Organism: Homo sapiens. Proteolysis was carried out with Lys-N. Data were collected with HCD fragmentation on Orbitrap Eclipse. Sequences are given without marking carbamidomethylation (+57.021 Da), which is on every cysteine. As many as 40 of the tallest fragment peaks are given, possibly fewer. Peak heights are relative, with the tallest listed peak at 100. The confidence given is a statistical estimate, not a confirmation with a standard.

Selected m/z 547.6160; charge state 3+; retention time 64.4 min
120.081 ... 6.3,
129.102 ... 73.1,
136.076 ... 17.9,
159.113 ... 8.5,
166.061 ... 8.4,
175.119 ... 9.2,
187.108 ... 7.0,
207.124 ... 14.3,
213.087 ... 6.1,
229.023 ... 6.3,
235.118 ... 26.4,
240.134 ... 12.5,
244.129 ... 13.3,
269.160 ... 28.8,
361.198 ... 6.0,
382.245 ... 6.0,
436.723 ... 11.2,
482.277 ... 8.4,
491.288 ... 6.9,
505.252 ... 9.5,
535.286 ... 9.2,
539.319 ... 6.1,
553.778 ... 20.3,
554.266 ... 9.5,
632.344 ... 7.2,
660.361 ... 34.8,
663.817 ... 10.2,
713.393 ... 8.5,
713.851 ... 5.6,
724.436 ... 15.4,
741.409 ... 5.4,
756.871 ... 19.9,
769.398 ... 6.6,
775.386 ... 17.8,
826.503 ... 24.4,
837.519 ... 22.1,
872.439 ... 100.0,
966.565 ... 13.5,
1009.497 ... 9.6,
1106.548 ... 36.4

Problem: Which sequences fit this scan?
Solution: {"KSVGYPHPDWIWR": "99%"}

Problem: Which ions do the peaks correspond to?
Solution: 175.12 = y1+, 361.20 = y2+, 660.36 = y4+, 775.39 = y5+, 872.44 = y6+, 436.72 = y6++, 1009.50 = y7+, 505.25 = y7++, 1106.55 = y8+, 553.78 = y8++, 663.82 = y10++, 756.87 = y12++, 535.29 = b5+, 632.34 = b6+, 769.40 = b7+, 159.11 = int(SV-CO), 187.11 = int(SV), 207.12 = int(PH-CO), 213.09 = int(PD), 235.12 = int(PH), 244.13 = int(SVG), 136.08 = imm Y

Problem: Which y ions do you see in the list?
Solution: y1, y2, y4, y5, y6, y7, y8, y10 and y12.

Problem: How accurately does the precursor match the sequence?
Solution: The calculated m/z comes out at 547.6159, for an error of +0.1 ppm.

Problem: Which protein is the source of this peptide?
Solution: Neuroplastin (NPTN, Q9Y639), residues 260 to 272.

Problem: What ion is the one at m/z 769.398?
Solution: The ion observed at m/z 769.398 is b7+. It represents the first 7 residues (KSVGYPH), charge 1+.